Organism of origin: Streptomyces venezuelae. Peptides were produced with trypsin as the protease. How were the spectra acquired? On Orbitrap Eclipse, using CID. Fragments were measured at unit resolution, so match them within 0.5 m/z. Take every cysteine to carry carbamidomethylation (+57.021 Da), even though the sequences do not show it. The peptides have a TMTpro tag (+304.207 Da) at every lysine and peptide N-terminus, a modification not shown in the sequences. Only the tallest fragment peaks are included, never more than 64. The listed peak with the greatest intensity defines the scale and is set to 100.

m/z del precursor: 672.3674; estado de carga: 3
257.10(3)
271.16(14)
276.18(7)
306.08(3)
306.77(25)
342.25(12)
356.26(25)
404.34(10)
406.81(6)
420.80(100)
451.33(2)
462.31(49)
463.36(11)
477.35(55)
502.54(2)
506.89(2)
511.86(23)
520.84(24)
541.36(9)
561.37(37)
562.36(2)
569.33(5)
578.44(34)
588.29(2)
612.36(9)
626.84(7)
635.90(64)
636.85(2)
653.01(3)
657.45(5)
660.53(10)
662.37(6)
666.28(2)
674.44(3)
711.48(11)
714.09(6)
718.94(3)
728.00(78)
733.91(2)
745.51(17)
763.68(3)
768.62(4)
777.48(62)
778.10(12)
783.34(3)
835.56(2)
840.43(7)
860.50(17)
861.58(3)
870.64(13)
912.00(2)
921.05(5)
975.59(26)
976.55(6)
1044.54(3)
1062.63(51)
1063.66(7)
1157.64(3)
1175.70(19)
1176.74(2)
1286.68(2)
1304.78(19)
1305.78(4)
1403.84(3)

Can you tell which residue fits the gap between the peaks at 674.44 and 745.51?
It works out to 71.07, which fits alanine (A) (residue mass 71.04).

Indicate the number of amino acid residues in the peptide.
15 residues.

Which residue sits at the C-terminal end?
Arginine, written R.

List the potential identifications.
VHAVELSDDALVWTR (high)

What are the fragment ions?
y2 276.18, y3 462.31, y4 561.37, y5 674.44, y6 745.51, y7 860.50, y8 975.59, y9 1062.63, y10 1175.70, y11 1304.78, y11(2+) 653.01, y12 1403.84, b1 404.34, b2 541.36, b2(2+) 271.16, b3 612.36, b3(2+) 306.77, b4 711.48, b4(2+) 356.26, b5 840.43, b5(2+) 420.80, b6(2+) 477.35, b7(2+) 520.84, b8(2+) 578.44, b9(2+) 635.90, b11(2+) 728.00, b12(2+) 777.48, b13(2+) 870.64, b14(2+) 921.05, y5-17 657.45, y9-18 1044.54, y10-18 1157.64, y11-18 1286.68, b7-18(2+) 511.86, b8-18(2+) 569.33, b10-18(2+) 662.37, b11-18(2+) 718.94, b12-18(2+) 768.62, y3+i 463.36, y4+i 562.36, y8+i 976.55, y9+i 1063.66, y10+i 1176.74, y11+i 1305.78